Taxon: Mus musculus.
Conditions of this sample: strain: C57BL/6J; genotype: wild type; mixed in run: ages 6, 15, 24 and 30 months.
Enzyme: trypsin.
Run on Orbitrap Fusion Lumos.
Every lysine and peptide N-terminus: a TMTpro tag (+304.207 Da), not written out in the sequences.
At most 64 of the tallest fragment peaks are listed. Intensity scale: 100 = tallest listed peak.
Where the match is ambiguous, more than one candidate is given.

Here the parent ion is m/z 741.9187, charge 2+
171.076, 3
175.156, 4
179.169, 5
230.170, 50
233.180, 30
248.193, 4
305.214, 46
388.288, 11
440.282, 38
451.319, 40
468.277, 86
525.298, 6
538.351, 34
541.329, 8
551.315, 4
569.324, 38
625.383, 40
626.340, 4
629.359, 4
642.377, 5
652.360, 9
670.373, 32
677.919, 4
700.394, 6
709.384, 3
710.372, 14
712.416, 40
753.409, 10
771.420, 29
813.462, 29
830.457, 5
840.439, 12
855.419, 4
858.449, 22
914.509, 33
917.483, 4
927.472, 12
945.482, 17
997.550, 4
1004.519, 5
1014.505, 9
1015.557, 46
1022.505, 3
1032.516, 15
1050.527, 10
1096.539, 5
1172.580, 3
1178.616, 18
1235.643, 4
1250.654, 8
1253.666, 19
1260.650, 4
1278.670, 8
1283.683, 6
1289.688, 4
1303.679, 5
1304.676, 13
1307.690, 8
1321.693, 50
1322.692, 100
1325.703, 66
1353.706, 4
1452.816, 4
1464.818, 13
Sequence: YTTTSSSK
Assignment confidence: near certain
Modifications: only the fixed ones
Formula: C52[13C]14H109N11[15N]4O22
Mass error: +0.4 ppm
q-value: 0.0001
Source protein: Keratin, type II cytoskeletal 6A (Krt6a, P50446)
Protein positions: 541-548
Organism: Mus musculus
Neutral mass: 1481.823 Da
Residues the ladder does not order: none
Fragment assignments:
451.319,y1
538.351,y2
625.383,y3
712.416,y4
813.462,y5
914.509,y6
1015.557,y7
468.277,b1
569.324,b2
670.373,b3
771.420,b4
858.449,b5
945.482,b6
1032.516,b7
997.550,y7-H2O
551.315,b2-H2O
652.360,b3-H2O
753.409,b4-H2O
840.439,b5-H2O
927.472,b6-H2O
1014.505,b7-H2O
440.282,a1
541.329,a2
642.377,a3
830.457,a5
917.483,a6
1004.519,a7
305.214,intact tag